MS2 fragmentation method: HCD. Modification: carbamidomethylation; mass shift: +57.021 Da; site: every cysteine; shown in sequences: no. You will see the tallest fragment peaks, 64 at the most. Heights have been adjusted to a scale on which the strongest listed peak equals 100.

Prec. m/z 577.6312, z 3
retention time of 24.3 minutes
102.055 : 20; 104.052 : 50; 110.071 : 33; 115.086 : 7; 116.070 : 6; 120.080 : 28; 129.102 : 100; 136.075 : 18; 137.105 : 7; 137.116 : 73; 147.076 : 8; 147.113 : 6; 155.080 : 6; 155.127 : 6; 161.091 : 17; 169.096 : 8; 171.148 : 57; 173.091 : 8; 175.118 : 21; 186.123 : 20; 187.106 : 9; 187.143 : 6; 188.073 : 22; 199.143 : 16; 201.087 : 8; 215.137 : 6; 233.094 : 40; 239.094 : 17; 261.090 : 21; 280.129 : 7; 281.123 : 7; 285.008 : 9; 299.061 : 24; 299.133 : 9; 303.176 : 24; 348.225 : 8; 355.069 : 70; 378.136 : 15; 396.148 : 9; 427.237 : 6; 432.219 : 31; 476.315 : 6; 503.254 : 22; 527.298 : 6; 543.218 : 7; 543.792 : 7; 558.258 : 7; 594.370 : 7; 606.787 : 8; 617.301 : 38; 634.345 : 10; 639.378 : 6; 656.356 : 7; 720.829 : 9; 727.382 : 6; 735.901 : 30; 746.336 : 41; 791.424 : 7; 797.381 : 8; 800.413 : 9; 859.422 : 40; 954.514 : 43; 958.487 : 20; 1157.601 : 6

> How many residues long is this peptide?
16 residues.

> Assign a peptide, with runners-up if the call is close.
MEGKQAKVLENAEGAR
Probability: 99%

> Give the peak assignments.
[(102.055, "imm E"), (104.052, "imm M"), (175.118, "y(1)+"), (233.094, "a(2)+"), (261.090, "b(2)+"), (303.176, "y(3)+"), (432.219, "y(4)+"), (503.254, "y(5)+"), (543.792, "y(10)++"), (617.301, "y(6)+"), (634.345, "y(12)-H2O++"), (727.382, "y(14)-NH3++"), (735.901, "y(14)++"), (746.336, "y(7)+"), (791.424, "y(15)-H2O++"), (800.413, "y(15)++"), (859.422, "y(8)+"), (958.487, "y(9)+"), (1157.601, "y(11)+")]